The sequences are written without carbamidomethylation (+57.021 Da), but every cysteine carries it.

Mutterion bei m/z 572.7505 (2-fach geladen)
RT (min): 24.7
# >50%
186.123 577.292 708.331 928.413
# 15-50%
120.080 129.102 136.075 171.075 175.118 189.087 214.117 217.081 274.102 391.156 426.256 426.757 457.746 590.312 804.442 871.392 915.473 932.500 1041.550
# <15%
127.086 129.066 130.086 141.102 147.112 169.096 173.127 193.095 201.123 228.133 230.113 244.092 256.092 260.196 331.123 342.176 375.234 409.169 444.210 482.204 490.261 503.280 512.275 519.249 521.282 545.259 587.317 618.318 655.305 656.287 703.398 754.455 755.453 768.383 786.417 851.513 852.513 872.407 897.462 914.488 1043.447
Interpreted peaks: 136.075: imm. Y; 175.118: y1; 189.087: a2; 217.081: b2; 256.092: b3-18; 274.102: b3; 375.234: y3; 490.261: y4; 577.292: y5; 708.331: y6; 871.392: y7; 928.413: y8; 1043.447: y9
Likeliest peptide: TDGYMSDSLR
Confidence: high
Other possibilities: -
PTMs: none
Elemental formula: C46H73N13O19S
Share of listed intensity explained: 34%
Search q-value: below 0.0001
Organism: Caenorhabditis elegans
Precursor neutral mass: 1143.486 Da
Order not shown by the fragments: S8-L9

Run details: In terms of species, the sample is from Caenorhabditis elegans. Sample details: material: embryos; treatment: heat stress (26 °C); extract: GFP-Trap immunoprecipitation. Cleavage enzyme: trypsin. How were the spectra acquired? On Orbitrap Exploris 480, using HCD.